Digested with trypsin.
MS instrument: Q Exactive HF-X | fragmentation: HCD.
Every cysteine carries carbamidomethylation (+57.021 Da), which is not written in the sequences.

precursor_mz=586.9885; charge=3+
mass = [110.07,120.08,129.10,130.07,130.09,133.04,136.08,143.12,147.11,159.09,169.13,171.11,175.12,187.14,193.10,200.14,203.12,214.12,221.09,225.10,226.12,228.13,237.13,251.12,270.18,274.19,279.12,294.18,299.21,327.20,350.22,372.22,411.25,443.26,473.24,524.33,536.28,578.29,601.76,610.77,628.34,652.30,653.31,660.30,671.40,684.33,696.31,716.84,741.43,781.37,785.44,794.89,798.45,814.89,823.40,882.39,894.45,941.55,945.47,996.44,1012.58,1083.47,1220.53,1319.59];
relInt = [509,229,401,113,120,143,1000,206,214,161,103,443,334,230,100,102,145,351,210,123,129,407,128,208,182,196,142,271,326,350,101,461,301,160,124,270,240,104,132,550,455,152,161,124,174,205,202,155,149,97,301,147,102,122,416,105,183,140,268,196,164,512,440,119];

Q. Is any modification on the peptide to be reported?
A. None to report.

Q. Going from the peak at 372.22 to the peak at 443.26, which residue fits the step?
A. The peaks are 71.04 apart, matching alanine (A) with residue mass 71.04.

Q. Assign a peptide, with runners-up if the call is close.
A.
* YGLIYHASLIGQAPQK, probability 99%

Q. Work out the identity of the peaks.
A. 110.07 -> immonium H, 129.10 -> y1-H2O+, 130.09 -> y1-NH3+, 136.08 -> immonium Y, 147.11 -> y1+, 193.10 -> a2+, 221.09 -> b2+, 372.22 -> y3+, 443.26 -> y4+, 628.34 -> y6+, 741.43 -> y7+, 798.45 -> y15++, 941.55 -> y9+, 1012.58 -> y10+

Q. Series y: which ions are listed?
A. y1, y3, y4, y6, y7, y9, y10 and y15.

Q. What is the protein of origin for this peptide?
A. Nucleolar protein 58 (A0A0F7SHJ1), residues 345 to 360.

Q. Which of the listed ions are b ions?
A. b2.